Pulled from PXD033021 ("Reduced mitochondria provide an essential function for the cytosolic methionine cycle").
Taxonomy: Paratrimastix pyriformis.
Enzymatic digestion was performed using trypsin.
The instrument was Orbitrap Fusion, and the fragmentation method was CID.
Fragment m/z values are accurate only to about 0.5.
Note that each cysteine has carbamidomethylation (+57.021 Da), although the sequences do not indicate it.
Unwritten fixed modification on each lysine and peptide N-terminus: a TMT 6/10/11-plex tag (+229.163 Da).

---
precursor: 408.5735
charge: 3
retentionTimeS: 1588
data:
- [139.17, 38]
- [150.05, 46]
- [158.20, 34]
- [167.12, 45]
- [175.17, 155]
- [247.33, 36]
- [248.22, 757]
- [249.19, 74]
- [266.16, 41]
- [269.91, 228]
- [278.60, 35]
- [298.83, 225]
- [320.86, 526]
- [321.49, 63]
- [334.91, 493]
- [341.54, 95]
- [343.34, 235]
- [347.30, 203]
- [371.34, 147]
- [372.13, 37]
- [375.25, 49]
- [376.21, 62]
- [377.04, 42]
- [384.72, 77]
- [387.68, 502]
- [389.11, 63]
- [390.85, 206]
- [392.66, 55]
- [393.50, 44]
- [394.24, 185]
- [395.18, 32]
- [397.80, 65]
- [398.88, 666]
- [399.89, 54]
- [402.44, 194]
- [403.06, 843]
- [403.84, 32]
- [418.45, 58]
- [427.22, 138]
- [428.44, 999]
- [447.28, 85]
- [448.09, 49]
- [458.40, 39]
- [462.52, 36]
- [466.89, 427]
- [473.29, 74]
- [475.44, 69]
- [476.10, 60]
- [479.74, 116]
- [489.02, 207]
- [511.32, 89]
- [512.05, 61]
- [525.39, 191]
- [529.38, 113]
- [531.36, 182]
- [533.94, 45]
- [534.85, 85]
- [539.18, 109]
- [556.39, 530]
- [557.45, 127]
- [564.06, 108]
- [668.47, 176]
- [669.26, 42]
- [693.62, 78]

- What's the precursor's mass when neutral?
  It is 1222.699 Da, since (m/z − 1.00728) × 3 gives that value.

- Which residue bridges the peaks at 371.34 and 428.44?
  The gap amounts to 57.10; the matching residue is glycine (G) at residue mass 57.02.

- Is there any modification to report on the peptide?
  None.

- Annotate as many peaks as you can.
  428.44 y4, 398.88 b5^2, 556.39 y5, 334.91 b4^2, 466.89 b7-H2O^2, 298.83 y8^3, 347.30 y6^2, 525.39 b8^2, 531.36 b3, 668.47 b4, 175.17 y1, 371.34 y3, 427.22 b6^2, 557.45 y5 M+1, 447.28 y8^2, 158.20 y1-NH3

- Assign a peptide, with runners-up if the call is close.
  #1 TSIHQGPVR (confidence 0.99)

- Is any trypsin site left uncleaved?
  There are none.